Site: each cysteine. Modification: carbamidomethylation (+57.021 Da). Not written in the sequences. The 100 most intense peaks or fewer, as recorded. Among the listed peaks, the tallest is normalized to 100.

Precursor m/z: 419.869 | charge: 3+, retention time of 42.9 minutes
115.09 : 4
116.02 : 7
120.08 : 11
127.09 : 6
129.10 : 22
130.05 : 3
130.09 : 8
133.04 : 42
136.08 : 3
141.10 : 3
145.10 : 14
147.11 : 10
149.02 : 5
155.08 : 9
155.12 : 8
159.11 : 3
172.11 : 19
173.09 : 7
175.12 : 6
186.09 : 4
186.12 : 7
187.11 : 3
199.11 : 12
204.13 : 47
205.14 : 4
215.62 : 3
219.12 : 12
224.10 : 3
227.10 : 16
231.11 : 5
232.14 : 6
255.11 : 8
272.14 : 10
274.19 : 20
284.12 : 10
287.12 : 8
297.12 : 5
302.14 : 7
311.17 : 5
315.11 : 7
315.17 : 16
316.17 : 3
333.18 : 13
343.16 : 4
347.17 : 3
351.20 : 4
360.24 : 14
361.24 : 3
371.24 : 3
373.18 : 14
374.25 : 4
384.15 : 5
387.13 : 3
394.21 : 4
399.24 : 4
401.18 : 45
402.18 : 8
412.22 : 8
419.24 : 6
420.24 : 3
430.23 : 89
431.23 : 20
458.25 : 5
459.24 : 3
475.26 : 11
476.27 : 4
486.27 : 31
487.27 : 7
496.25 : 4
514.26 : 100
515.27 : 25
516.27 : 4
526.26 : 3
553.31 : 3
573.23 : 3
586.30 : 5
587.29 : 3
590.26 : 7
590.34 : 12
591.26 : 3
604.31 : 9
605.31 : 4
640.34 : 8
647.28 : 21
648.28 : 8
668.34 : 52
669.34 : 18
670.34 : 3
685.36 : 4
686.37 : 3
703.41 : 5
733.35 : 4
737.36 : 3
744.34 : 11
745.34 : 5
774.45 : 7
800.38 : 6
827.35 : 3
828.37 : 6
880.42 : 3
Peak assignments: 127.09 internal-PG-CO | 129.10 y1-H2O | 130.09 y1-NH3 | 133.04 Imm-C(cam) | 147.11 y1 | 155.08 internal-PG | 186.12 y2-H2O | 187.11 y2-NH3 | 199.11 internal-PE-CO | 204.13 y2 | 205.14 y2 13C | 215.62 y4^2 | 227.10 internal-PE | 255.11 b2-NH3 | 272.14 b2 | 284.12 internal-PEG | 315.11 internal-PGC | 315.17 y3-H2O | 316.17 y3-H2O 13C | 333.18 y3 | 373.18 a3 | 384.15 b3-NH3 | 387.13 internal-CPE | 399.24 internal-REL | 401.18 b3 | 402.18 b3 13C | 412.22 y4-H2O | 430.23 y4 | 431.23 y4 13C | 486.27 a4 | 487.27 a4 13C | 496.25 b4-H2O | 514.26 b4 | 515.27 b4 13C | 516.27 b4 13C2 | 573.23 y5-NH3 | 590.26 y5 | 591.26 y5 13C | 640.34 a6 | 647.28 y6 | 648.28 y6 13C | 668.34 b6 | 669.34 b6 13C | 670.34 b6 13C2 | 744.34 y7 | 745.34 y7 13C | 800.38 a7 | 828.37 b7
Plausible peptides: {"DRELPGCPEGK": "99%"}
Modified residues: only the fixed ones | Formula: C51H84N16O19S | Matched intensity: 72% | Bond coverage: 9 of 10 | Protein's organism: Homo sapiens | Observed mass: 1256.585 Da | Stretches of unproven order: D1-R2

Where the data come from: The sample under study is from Homo sapiens. Recorded for this sample: strain: HEK293T; material: cells; method: Q Exactive, data-dependent MS/MS. Protein digestion was performed with trypsin. MS/MS fragmentation: HCD.